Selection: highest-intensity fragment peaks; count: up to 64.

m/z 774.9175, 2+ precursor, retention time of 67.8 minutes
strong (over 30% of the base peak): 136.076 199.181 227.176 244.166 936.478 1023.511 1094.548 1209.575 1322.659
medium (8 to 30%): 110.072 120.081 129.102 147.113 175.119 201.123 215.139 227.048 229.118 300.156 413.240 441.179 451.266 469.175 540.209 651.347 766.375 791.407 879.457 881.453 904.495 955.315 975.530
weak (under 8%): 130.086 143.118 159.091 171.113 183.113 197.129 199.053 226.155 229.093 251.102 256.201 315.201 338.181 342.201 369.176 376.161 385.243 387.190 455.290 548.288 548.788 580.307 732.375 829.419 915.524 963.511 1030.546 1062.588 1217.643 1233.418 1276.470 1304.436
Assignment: LILDASGLDAELYR
Conf.: 0.99
Molecular formula: C69H113N17O23 | Calculated monoisotopic mass: 1547.8195 Da | Intensity explained: 61% | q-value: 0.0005 | Neutral mass: 1547.820 Da | Peptide ends: one end was not made by the enzyme | Order not fixed by the main ion series: none
Annotated peaks: {"175.12": "y1", "338.18": "y2", "451.27": "y3", "580.31": "y4", "651.35": "y5", "766.38": "y6", "879.46": "y7", "936.48": "y8", "1023.51": "y9", "1094.55": "y10", "1209.58": "y11", "1322.66": "y12", "227.18": "b2", "455.29": "b4", "199.18": "a2", "143.12": "internal GL-CO", "171.11": "internal GL", "201.12": "internal LD-CO", "229.12": "internal LD", "300.16": "internal LDA", "342.20": "internal ILD", "387.19": "internal LDAS", "413.24": "internal ILDA", "136.08": "Imm-Y"}

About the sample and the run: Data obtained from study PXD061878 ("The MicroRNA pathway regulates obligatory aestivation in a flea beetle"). This sample is of Psylliodes chrysocephalus origin. Sample conditions: material: whole body, adult females (pool of 4). Proteolytic enzyme: trypsin. The instrument was Q Exactive, and the fragmentation method was HCD.